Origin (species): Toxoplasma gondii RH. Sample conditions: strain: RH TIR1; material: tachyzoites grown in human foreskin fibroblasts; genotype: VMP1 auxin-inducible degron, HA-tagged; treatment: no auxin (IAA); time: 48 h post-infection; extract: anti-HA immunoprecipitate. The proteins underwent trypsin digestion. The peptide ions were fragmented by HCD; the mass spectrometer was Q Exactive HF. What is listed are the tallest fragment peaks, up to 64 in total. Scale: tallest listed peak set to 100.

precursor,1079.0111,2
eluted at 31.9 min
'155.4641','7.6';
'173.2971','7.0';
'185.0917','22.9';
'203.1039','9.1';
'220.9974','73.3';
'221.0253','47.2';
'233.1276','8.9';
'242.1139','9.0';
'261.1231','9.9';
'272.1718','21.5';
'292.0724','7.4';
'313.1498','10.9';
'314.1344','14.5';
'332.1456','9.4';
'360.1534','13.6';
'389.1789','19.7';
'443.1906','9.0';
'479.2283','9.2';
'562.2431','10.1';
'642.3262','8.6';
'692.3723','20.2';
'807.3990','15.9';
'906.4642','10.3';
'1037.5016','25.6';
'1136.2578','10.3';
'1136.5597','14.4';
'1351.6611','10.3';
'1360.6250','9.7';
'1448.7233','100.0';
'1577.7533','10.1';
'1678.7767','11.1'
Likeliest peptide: TTEFTEPSQVMVDTYGVPR 0.99
Intensity explained: 55%; Cleavages seen: 11 of 18; Taxon: Toxoplasma gondii; Neutral mass: 2156.008 Da; Order not fixed by the main ion series: F4-T5, S8-Q9, T14-V17, P18-R19
Ions assigned:
ion	m/z
y2+	272.1718
y6+	692.3723
y7+	807.3990
y8+	906.4642
y9+	1037.5016
y10+	1136.5597
y12+	1351.6611
y13+	1448.7233
y14+	1577.7533
b2+	203.1039
b3+	332.1456
b2-H2O+	185.0917
b3-H2O+	314.1344
b5-H2O+	562.2431
int PSQ	313.1498
int PSQVMV	642.3262